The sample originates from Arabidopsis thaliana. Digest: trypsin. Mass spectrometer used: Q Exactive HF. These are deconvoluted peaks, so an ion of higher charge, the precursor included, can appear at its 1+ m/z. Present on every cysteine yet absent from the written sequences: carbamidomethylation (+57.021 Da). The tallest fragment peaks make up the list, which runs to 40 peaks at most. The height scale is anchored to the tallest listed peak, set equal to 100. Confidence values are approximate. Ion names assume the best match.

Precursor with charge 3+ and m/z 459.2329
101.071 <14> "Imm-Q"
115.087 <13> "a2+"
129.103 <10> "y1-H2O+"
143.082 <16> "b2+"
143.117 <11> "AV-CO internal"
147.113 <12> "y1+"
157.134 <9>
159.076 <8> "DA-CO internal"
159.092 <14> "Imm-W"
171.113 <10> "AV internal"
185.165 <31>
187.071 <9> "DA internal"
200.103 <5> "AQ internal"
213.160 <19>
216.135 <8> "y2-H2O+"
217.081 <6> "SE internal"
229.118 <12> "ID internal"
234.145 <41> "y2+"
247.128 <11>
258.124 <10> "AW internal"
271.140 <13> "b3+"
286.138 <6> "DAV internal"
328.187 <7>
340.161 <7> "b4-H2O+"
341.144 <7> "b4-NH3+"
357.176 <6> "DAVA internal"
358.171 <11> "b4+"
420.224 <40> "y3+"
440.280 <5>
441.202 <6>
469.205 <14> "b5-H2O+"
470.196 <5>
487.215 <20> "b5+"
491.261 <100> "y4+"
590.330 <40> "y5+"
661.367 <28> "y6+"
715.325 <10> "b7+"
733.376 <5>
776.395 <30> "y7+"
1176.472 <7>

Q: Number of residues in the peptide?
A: Peptide length = 13 residues.

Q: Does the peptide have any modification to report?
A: None to report.

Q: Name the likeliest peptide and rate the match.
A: AAQSEIDAVAWSK 0.99

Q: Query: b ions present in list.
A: b2, b3, b4, b5 and b7.

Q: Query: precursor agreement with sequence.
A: Against the calculated m/z of 459.2333, the error is -0.8 ppm.